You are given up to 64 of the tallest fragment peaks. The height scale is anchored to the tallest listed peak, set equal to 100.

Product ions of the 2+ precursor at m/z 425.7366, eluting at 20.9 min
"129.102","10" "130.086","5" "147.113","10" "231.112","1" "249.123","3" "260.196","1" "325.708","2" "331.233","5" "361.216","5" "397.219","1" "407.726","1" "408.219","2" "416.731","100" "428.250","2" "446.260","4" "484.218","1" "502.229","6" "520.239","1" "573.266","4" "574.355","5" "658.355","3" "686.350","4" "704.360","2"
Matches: {"EFKDALK": "99%"}
Modified residues: none; Elemental formula: C39H63N9O12; Calculated mass: 849.4596 Da; Error: -1.1 ppm; Explained intensity: 94%; Bond coverage: 6 of 6; Order not shown by the fragments: none
Labelled peaks:
129.10,y1-18
130.09,y1-17
147.11,y1
249.12,a2
260.20,y2
331.23,y3
361.22,y6^2
416.73,prec-18^2
428.25,y4-18
446.26,y4
502.23,b4-18
520.24,b4
573.27,b5-18
574.36,y5
686.35,b6-18
704.36,b6

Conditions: Recorded for this sample: run type: standard. How were the ions fragmented? By HCD. These are synthetic peptides, not a digest.